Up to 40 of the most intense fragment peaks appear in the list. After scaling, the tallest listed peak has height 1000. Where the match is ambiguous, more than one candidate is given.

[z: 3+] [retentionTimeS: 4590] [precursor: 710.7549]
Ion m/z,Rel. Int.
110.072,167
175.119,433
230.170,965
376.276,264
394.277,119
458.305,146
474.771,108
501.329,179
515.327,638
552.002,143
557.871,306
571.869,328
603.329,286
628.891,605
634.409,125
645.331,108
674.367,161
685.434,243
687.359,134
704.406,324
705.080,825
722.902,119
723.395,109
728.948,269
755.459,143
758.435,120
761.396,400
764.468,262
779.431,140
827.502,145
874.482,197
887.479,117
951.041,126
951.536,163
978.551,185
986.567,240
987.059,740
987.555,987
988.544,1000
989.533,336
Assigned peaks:
* 175.119 = y(1)
* 230.170 = intact tag
* 394.277 = b(3)²⁺
* 458.305 = b(4)²⁺
* 515.327 = b(5)²⁺
* 571.869 = b(6)²⁺
* 603.329 = y(5)
* 628.891 = b(7)²⁺
* 674.367 = y(6)
* 685.434 = b(8)²⁺
* 705.080 = p-NH3³⁺
* 728.948 = b(9)²⁺
* 755.459 = b(10)-H2O²⁺
* 761.396 = y(7)
* 764.468 = b(10)²⁺
* 874.482 = y(8)
First choice: (tmt)-SLK(tmt)QNINLSAPIMSR
Certainty: 0.99
Modified residues: a TMT 6/10/11-plex tag on the N-terminus and a TMT 6/10/11-plex tag on K3 | Monoisotopic mass: 2129.2396 Da | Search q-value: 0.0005 | Protein match: DNA replication licensing factor MCM6 (Mcm6, P97311) | Location: 515-529 | Organism: Mus musculus | Precursor neutral mass: 2129.243 Da | Residues the ladder does not order: S1-K3, P11-S14

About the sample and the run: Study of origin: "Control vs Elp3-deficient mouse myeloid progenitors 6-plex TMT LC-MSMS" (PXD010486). The material is from Mus musculus. FACS-sorted Lin- Sca1- Kit+ cells; RIPA lysis, methanol-chloroform precipitation, TCEP/iodoacetamide, trypsin; TMT 6-plex labelling, offline C18 reversed-phase fractionation into 10 pools; nanoLC C18, Q Exactive Plus, top-20 DDA HCD. Sample details: material: bone marrow myeloid progenitor cells (Lineage- Sca1- Kit+); genotypes mixed: control (Elp3 floxed) and Elp3-deficient (Elp3 floxed vav-iCre), 3 each. The protease here was trypsin.